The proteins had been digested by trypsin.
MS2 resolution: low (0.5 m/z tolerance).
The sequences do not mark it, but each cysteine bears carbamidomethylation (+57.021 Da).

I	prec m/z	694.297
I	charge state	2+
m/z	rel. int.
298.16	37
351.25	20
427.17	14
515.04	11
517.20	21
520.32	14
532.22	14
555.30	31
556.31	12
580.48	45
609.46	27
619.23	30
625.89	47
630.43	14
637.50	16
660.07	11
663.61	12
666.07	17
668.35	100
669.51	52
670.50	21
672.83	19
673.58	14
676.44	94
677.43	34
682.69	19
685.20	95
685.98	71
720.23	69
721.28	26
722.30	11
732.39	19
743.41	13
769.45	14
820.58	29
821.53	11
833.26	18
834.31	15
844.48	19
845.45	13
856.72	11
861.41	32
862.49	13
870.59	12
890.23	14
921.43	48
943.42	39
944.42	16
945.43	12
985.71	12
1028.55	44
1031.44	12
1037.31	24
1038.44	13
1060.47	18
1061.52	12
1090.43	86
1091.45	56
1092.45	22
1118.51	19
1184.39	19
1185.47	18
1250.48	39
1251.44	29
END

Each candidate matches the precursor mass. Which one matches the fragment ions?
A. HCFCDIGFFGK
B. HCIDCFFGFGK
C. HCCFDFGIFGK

Choice A, HCFCDIGFFGK. Series b and y, matched ions: 13 for A, 11 for B and 9 for C.

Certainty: high, 99%
Peaks accounted for:
351.25  y3+
555.30  y5+
668.35  y6+
943.42  y8+
1090.43  y9+
1250.48  y10+
625.89  y10++
298.16  b2+
720.23  b5+
833.26  b6+
890.23  b7+
1037.31  b8+
1184.39  b9+
427.17  b3-H2O+
685.20  prec-H2O++
556.31  y5+ isotope
669.51  y6+ isotope
721.28  b5+ isotope
944.42  y8+ isotope
1038.44  b8+ isotope
1091.45  y9+ isotope
1185.47  b9+ isotope
1251.44  y10+ isotope